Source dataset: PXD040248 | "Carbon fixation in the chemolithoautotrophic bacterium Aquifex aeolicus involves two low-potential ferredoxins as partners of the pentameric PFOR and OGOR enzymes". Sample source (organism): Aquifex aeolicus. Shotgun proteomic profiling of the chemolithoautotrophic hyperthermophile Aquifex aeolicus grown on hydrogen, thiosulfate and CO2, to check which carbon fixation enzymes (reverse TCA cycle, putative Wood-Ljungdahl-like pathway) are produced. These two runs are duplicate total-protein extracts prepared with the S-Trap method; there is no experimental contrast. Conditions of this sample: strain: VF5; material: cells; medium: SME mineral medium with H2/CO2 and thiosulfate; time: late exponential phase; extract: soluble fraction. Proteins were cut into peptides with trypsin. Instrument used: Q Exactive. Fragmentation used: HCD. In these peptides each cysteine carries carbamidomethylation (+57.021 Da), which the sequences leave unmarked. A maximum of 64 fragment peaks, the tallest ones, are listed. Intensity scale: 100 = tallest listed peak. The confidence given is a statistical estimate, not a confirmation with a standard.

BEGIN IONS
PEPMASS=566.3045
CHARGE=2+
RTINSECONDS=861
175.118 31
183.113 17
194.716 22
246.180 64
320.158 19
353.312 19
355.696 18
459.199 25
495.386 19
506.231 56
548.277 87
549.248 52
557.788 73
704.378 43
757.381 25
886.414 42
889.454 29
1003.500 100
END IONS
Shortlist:
1) KNNASLEEVK (prob. 0.99)
Explained intensity: 51%; Species: Aquifex aeolicus; Neutral mass: 1130.594 Da
Assignments: 1003.500 y9; 557.788 precursor-17^2; 246.180 y2; 704.378 y6; 886.414 b8; 889.454 y8; 757.381 b7